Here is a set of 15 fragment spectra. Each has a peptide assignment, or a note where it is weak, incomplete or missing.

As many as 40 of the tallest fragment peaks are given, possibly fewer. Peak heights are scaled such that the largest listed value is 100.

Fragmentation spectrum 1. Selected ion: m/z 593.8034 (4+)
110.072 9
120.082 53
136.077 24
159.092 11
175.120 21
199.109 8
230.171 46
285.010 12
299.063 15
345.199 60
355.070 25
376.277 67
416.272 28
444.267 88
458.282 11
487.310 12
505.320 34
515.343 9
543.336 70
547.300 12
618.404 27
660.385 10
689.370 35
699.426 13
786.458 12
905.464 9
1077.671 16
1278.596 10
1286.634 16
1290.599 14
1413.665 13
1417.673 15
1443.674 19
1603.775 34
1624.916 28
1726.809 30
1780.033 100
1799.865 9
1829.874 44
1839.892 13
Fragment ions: nothing assigned
Candidate: unidentified

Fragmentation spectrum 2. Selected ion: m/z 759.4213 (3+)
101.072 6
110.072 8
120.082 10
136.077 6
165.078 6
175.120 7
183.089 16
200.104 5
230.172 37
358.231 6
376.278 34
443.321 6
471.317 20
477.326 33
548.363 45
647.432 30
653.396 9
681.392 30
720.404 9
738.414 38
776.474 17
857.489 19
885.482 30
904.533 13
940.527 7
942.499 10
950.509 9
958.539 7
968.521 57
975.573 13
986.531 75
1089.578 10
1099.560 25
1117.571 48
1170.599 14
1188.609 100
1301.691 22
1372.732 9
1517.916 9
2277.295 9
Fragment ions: 376.278 is y1, 477.326 is y2, 548.363 is y3, 647.432 is y4, 776.474 is y5, 904.533 is y6, 975.573 is y7, 358.231 is b2, 471.317 is b3, 1117.571 is b8, 1188.609 is b9, 1301.691 is b10, 1372.732 is b11, 958.539 is y7-NH3, 1099.560 is b8-H2O, 1170.599 is b9-H2O, 443.321 is a3, 1089.578 is a8, 200.104 is AQ internal, 101.072 is imm. Q, 110.072 is imm. H, 120.082 is imm. F, 230.172 is whole tag
Candidate: [TMT6plex]-AGLH[Carbamidomethyl]GFTM[Oxidation]ALAQEVATK[TMT6plex]
Confidence: fair

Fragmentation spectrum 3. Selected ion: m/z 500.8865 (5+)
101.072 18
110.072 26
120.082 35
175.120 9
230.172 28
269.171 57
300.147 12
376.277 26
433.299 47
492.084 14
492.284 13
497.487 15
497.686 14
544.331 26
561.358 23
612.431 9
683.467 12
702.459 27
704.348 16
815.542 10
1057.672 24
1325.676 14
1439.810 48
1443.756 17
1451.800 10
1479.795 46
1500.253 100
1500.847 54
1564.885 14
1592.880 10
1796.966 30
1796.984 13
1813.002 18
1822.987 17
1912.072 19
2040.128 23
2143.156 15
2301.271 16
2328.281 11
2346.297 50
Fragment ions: nothing assigned
Candidate: unknown

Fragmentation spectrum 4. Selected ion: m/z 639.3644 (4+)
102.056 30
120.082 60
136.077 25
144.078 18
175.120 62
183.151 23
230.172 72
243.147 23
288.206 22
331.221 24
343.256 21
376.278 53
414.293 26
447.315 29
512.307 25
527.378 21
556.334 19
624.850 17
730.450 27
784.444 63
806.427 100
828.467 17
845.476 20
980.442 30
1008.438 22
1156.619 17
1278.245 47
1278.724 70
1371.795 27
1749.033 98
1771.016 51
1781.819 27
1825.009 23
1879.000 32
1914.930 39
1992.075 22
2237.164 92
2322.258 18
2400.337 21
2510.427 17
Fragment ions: 175.120 is y1, 730.450 is y6, 845.476 is y7, 1156.619 is y10, 1749.033 is y15, 331.221 is b1, 556.334 is b3, 806.427 is b5, 1825.009 is b14, 102.056 is imm. E, 230.172 is whole tag
Candidate: [TMT6plex]-TPQIDPILLRPVDDLELTVR with a sodium ion in place of a proton (+21.982 Da); the site is not settled
Confidence: tentative

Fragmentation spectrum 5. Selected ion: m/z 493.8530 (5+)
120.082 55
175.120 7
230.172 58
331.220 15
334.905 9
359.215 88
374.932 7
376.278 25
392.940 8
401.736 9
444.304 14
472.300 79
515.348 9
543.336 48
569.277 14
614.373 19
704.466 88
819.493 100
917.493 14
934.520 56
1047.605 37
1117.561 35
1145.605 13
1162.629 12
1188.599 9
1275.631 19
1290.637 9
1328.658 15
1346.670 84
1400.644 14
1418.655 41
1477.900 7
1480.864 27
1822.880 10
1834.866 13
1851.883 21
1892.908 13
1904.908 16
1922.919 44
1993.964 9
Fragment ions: 376.278 is y1, 704.466 is y4, 819.493 is y5, 934.520 is y6, 1047.605 is y7, 1851.883 is y14, 1922.919 is y15, 1993.964 is y16, 359.215 is b1, 472.300 is b2, 543.336 is b3, 614.373 is b4, 1418.655 is b11, 401.736 is y5-NH3++, 917.493 is y6-NH3, 1834.866 is y14-NH3, 1904.908 is y15-H2O, 1400.644 is b11-H2O, 331.220 is a1, 444.304 is a2, 120.082 is imm. F, 230.172 is whole tag
Candidate: [TMT6plex]-ELAAFAQFASDLDDATRK[TMT6plex] with a calcium ion in place of two protons (+37.947 Da) (unlocalised)
Confidence: good

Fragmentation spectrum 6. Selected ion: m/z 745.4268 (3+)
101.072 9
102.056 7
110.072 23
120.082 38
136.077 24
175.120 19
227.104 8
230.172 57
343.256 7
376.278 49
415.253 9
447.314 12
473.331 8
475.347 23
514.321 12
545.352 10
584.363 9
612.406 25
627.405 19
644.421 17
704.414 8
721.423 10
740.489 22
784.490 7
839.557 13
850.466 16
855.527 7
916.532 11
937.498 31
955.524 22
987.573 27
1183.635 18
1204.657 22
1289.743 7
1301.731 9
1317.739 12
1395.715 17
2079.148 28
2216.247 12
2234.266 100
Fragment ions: 376.278 is y1, 447.314 is y2, 1183.635 is y9, 1395.715 is y11, 415.253 is b2, 514.321 is b3, 627.405 is b4, 740.489 is b5, 839.557 is b6, 1301.731 is b10, 2234.266 is precursor, 230.172 is whole tag
Candidate: [TMT6plex]-ANVLLVPDLDAGNMLAK[TMT6plex] + a sodium ion in place of a proton (+21.982 Da) (site open)
Confidence: good

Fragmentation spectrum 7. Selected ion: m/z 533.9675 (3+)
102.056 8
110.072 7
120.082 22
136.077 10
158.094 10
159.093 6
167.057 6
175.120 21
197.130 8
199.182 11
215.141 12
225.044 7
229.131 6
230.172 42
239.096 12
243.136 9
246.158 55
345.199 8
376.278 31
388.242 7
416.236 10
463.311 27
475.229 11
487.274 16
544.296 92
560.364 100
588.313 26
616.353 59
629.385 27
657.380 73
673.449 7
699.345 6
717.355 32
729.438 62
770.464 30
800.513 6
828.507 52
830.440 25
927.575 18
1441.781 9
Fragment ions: 175.120 is y1, 246.158 is y2, 475.229 is y4, 588.313 is y5, 717.355 is y6, 830.440 is y7, 345.199 is b1, 416.236 is b2, 487.274 is b3, 544.296 is b4, 657.380 is b5, 770.464 is b6, 158.094 is y1-NH3, 229.131 is y2-NH3, 699.345 is y6-H2O, 388.242 is a2, 629.385 is a5, 215.141 is LE-CO internal, 243.136 is LE internal, 102.056 is imm. E, 230.172 is whole tag
Candidate: [TMT6plex]-DAAGILLEINN[Deamidated]AR
Confidence: good
Monoisotopic mass: 1598.8831 Da
Share of listed intensity explained: 53%

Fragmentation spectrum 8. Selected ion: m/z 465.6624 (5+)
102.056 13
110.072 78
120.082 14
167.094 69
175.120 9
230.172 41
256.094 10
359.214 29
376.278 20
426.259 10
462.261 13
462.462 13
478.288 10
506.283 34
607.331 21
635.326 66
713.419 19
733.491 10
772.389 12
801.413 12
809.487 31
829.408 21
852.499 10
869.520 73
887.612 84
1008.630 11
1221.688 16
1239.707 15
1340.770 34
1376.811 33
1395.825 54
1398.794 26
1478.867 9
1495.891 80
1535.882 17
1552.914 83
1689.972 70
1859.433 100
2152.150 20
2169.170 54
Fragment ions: 376.278 is y1, 887.612 is y4, 1495.891 is y9, 1552.914 is y10, 1689.972 is y11, 359.214 is b1, 506.283 is b2, 635.326 is b3, 772.389 is b4, 829.408 is b5, 1478.867 is y9-NH3, 1535.882 is y10-NH3, 478.288 is a2, 607.331 is a3, 801.413 is a5, 462.261 is precursor-NH3^5, 102.056 is imm. E, 110.072 is imm. H, 120.082 is imm. F, 230.172 is whole tag, 462.462 is precursor-NH3^5 M+1
Candidate: [TMT6plex]-EFEHGNSGH[Carbamidomethyl]RPGK[TMT6plex]K[TMT6plex]
Confidence: tentative
Close rivals: [TMT6plex]-EFEH[Carbamidomethyl]GNSGHRPGK[TMT6plex]K[TMT6plex], speculative
The doubt is over which residue is modified.

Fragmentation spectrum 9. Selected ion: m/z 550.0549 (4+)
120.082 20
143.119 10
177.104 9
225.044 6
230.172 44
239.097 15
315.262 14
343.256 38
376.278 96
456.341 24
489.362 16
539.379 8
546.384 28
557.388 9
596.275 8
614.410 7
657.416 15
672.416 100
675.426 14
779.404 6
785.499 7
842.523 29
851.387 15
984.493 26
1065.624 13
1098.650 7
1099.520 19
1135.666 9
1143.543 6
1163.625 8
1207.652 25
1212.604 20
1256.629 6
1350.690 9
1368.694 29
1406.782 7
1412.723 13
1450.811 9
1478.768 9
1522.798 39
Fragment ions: 376.278 is y1, 489.362 is y2, 546.384 is y3, 675.426 is y4, 1143.543 is y8, 1256.629 is y9, 1412.723 is y11, 343.256 is b1, 456.341 is b2, 557.388 is b3, 672.416 is b4, 785.499 is b5, 842.523 is b6, 1522.798 is b12, 657.416 is y4-H2O, 539.379 is b3-H2O, 315.262 is a1, 230.172 is whole tag
Candidate: [TMT6plex]-IITDLGVIDVTDEGLK[TMT6plex], carrying a calcium ion in place of two protons (+37.947 Da) at an undetermined site
Confidence: good

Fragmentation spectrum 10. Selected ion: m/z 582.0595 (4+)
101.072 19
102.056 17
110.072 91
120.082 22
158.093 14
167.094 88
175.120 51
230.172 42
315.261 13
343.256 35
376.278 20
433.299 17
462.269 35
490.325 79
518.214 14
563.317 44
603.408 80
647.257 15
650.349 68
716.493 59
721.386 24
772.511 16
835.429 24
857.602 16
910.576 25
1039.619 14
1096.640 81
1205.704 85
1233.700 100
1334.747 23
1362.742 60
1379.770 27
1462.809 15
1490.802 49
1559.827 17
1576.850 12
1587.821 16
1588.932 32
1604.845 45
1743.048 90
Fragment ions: 175.120 is y1, 462.269 is y4, 563.317 is y5, 650.349 is y6, 721.386 is y7, 835.429 is y8, 343.256 is b1, 490.325 is b2, 603.408 is b3, 716.493 is b4, 910.576 is b5, 1096.640 is b7, 1233.700 is b8, 1362.742 is b9, 1490.802 is b10, 1604.845 is b11, 158.093 is y1-NH3, 1587.821 is b11-NH3, 315.261 is a1, 1205.704 is a8, 1334.747 is a9, 1462.809 is a10, 1576.850 is a11, 518.214 is H[Carbamidomethyl]ADH internal, 101.072 is imm. Q, 102.056 is imm. E, 110.072 is imm. H, 120.082 is imm. F, 230.172 is whole tag
Candidate: [TMT6plex]-IFILH[Carbamidomethyl]ADHEQNASTSTVR
Confidence: fair

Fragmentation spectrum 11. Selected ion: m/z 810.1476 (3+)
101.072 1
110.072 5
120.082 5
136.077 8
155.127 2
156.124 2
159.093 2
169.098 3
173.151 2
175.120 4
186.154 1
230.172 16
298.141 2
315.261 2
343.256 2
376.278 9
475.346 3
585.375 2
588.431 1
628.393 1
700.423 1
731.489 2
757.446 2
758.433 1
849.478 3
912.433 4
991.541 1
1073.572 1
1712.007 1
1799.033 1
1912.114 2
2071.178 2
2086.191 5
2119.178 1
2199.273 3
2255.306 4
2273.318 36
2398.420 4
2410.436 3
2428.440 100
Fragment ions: nothing assigned
Candidate: none found

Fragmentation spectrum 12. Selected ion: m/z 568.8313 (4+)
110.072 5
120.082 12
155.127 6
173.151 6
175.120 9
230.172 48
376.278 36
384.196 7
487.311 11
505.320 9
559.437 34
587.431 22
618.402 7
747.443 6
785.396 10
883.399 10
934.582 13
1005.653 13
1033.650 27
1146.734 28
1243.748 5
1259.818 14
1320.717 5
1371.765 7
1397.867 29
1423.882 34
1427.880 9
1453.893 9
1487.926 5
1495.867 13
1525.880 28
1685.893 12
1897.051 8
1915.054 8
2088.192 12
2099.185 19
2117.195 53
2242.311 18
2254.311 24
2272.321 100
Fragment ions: 376.278 is y1, 505.320 is y2, 618.402 is y3, 747.443 is y4, 1685.893 is y12, 587.431 is b1, 934.582 is b4, 1033.650 is b5, 1146.734 is b6, 1259.818 is b7, 1525.880 is b9, 1897.051 is b12, 487.311 is y2-H2O, 883.399 is y5-NH3, 559.437 is a1, 1005.653 is a5, 2272.321 is precursor, 230.172 is whole tag
Candidate: [TMT6plex]-K[TMT6plex]PYSVILLDEIEK[TMT6plex] + a calcium ion in place of two protons (+37.947 Da) (site open)
Confidence: good

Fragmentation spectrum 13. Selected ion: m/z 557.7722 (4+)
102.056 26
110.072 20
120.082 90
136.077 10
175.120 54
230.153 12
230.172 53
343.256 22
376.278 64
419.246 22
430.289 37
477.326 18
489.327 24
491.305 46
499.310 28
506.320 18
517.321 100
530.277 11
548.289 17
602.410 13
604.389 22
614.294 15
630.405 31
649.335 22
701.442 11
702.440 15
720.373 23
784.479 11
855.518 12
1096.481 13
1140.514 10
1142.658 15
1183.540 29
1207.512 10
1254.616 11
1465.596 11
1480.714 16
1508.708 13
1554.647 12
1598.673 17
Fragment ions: 175.120 is y1, 419.246 is y3, 548.289 is y4, 649.335 is y5, 720.373 is y6, 1598.673 is y14, 343.256 is b1, 430.289 is b2, 517.321 is b3, 630.405 is b4, 701.442 is b5, 1183.540 is b9, 1508.708 is b12, 530.277 is y4-H2O, 499.310 is b3-H2O, 489.327 is a3, 602.410 is a4, 1480.714 is a12, 102.056 is imm. E, 230.172 is whole tag
Candidate: [TMT6plex]-LSSIAEEEGVPEATEMIR with a potassium ion in place of a proton (+37.956 Da); the site is not settled
Confidence: good

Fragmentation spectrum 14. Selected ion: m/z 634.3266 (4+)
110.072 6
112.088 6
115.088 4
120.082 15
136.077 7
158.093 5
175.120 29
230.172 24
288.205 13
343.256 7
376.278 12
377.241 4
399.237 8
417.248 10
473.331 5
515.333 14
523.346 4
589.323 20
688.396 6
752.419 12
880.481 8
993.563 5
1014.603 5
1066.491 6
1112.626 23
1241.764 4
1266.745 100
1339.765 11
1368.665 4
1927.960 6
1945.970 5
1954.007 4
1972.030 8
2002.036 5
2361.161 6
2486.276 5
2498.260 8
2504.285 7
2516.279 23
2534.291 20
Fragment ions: 175.120 is y1, 288.205 is y2, 417.248 is y3, 1066.491 is y10, 1945.970 is y18, 343.256 is b1, 589.323 is b3, 688.396 is b4, 1014.603 is b7, 1339.765 is b10, 158.093 is y1-NH3, 399.237 is y3-H2O, 1927.960 is y18-H2O, 2534.291 is precursor, 112.088 is imm. R-NH3, 230.172 is whole tag
Candidate: [TMT6plex]-IMDVLGRPIDEAGPIASDELR and a calcium ion in place of two protons (+37.947 Da), position not fixed by the fragments
Confidence: tentative

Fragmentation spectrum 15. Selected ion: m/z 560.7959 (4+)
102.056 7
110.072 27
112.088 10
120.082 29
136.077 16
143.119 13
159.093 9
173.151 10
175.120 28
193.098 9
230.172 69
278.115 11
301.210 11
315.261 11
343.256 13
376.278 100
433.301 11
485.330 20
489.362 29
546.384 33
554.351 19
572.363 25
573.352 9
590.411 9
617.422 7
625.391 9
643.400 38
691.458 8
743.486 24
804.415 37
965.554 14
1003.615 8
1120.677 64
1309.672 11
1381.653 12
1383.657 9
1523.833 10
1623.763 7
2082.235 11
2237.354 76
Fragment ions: 376.278 is y1, 489.362 is y2, 546.384 is y3, 617.422 is y4, 1383.657 is y11, 301.210 is b1, 485.330 is b3, 572.363 is b4, 643.400 is b5, 1381.653 is b12, 1623.763 is b14, 554.351 is b4-H2O, 625.391 is b5-H2O, 230.172 is whole tag
Candidate: [TMT6plex]-AAISALTGENADQNAGIK[TMT6plex] with a calcium ion in place of two protons (+37.947 Da) (unlocalised)
Confidence: good

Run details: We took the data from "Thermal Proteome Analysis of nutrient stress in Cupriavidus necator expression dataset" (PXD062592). Derived from Cupriavidus necator H16. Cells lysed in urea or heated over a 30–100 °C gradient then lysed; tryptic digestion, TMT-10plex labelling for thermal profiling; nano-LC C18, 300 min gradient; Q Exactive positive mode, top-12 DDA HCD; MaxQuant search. The protease used was trypsin. Mass spectrometer used: Q Exactive. Multiply charged fragments may be listed at their singly charged m/z, since the data were charge-deconvoluted.